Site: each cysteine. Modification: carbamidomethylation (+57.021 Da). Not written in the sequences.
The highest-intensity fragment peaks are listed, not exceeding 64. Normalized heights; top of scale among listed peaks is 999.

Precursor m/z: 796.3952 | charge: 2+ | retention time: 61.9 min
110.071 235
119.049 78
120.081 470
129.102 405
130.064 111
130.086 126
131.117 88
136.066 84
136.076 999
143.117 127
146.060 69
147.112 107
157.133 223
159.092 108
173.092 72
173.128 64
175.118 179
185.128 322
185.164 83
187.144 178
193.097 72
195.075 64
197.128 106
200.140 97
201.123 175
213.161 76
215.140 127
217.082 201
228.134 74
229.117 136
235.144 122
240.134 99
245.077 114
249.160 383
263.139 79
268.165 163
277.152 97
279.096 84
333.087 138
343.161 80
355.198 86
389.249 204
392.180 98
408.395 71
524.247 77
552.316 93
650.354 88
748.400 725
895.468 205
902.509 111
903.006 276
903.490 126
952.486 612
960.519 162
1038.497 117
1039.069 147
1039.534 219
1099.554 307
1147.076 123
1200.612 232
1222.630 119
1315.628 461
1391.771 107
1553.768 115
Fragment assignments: 175.118 [y1+ +R]; 389.249 [y3+ +LT]; 748.400 [y6+ +PFD]; 895.468 [y7+ +F]; 952.486 [y8+ +G]; 1099.554 [y9+ +F]; 1200.612 [y10+ +T]; 1315.628 [y11+ +D]; 277.152 [b2+ +LY]; 392.180 [b3+ +D]; 249.160 [a2+]; 187.144 [int. LT-CO]; 197.128 [int. LT-H2O]; 201.123 [int. DL-CO]; 215.140 [int. LT]; 217.082 [int. DT]; 229.117 [int. DL]; 279.096 [int. YD]; 120.081 [imm F]; 136.076 [imm Y]
Possible sequences:
1. LYDTFGFPFDLTR - confident
PTMs: none
Elemental formula: C77H106N16O21
Calculated monoisotopic mass: 1590.7718 Da
Intensity explained: 52%
Backbone bonds with an ion: 8 of 12
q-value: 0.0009
Taxon: Pseudoramibacter alactolyticus

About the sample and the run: Species listed for the study: Anaerostipes caccae and Pseudoramibacter alactolyticus. Protein digestion was performed with trypsin. The fragmentation method was HCD, and the measurements were made on Q Exactive.